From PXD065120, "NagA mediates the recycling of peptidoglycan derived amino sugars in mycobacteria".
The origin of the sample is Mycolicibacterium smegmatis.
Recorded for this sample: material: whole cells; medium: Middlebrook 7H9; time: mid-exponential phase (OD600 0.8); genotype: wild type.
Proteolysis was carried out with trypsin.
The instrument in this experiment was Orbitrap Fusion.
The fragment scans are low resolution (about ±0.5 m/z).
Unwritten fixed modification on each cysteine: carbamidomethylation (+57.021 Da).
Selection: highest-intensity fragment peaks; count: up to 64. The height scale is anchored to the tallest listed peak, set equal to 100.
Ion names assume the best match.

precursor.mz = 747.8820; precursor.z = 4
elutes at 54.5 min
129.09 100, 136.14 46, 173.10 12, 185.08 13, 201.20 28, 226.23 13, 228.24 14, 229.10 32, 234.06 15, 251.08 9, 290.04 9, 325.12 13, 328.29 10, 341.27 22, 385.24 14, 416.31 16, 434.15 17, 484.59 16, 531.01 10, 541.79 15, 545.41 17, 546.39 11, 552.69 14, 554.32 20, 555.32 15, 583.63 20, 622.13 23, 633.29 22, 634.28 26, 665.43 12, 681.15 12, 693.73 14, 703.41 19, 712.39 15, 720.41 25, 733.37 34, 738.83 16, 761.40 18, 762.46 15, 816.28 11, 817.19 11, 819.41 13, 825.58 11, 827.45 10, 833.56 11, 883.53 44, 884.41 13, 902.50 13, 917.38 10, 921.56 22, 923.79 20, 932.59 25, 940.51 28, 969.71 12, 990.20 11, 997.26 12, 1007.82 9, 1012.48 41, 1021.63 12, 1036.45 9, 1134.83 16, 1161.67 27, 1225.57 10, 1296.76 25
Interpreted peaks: 234.06 is y2, 434.15 is y4, 633.29 is y6, 720.41 is y7, 1012.48 is y9, 733.37 is y13^2, 940.51 is y16^2, 228.24 is b2, 229.10 is b4^2, 681.15 is b12^2, 932.59 is b16^2, 129.09 is y1-H2O, 416.31 is y4-H2O, 325.12 is b3-H2O, 883.53 is y8 or y15^2, 136.14 is Imm-Y
Top hit: VKDLVIIDGRNHYPQDLEYSAQEASK (99%)
Calculated mass: 2987.4989 Da
Precursor error: +0.0 ppm
Explained intensity: 40%
Backbone bonds with an ion: 11 of 25
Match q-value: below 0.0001
Source protein: Long-chain-fatty-acid--AMP ligase FadD32 (fadD32, A0R618)
Protein's organism: Mycolicibacterium smegmatis
Measured neutral mass: 2987.499 Da
Order taken from the database: V1-K2, D3-L4, V5-R10, N11-H12, P14-D16, E18-Y19, A21-Q22, E23-A24, S25-K26